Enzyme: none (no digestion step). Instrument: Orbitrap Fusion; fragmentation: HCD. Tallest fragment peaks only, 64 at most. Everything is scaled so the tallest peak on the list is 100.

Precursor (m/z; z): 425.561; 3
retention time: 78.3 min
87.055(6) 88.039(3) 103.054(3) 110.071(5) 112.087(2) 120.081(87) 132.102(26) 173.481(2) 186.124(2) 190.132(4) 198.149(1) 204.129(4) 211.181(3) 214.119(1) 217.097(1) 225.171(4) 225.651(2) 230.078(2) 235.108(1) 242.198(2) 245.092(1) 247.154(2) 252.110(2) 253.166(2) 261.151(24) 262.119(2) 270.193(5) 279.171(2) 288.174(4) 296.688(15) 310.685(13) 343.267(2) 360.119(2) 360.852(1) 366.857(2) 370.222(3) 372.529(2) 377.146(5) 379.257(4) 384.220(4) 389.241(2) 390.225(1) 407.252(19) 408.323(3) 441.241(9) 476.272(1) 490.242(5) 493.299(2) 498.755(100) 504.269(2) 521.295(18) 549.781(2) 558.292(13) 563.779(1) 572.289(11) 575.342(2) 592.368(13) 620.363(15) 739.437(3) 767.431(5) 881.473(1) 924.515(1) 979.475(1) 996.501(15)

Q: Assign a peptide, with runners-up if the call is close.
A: RLHNVFNDFL 99%

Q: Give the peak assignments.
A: 87.055 immonium N; 88.039 immonium D; 110.071 immonium H; 112.087 immonium R-NH3; 120.081 immonium F; 132.102 y1; 186.124 internal-NV-CO; 204.129 b3++; 214.119 internal-NV; 230.078 internal-ND; 242.198 a2; 252.110 internal-HN; 253.166 b2-NH3; 261.151 b4++; 262.119 internal-FN; 270.193 b2; 279.171 y2; 310.685 b5++; 377.146 internal-FND; 379.257 a3; 384.220 b6++; 389.241 b3-H2O; 390.225 b3-NH3; 407.252 b3; 441.241 b7++; 490.242 b8-NH3++; 493.299 a4; 498.755 b8++; 504.269 b4-NH3; 521.295 b4; 563.779 b9-NH3++; 572.289 b9++; 592.368 a5; 620.363 b5; 739.437 a6; 767.431 b6; 881.473 b7; 979.475 b8-NH3; 996.501 b8

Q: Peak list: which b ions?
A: b2, b3, b4, b5, b6, b7, b8 and b9.

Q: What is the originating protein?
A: WASH complex subunit 2A (WASHC2A, Q641Q2), residues 78 to 87 (shared; other genes: 1).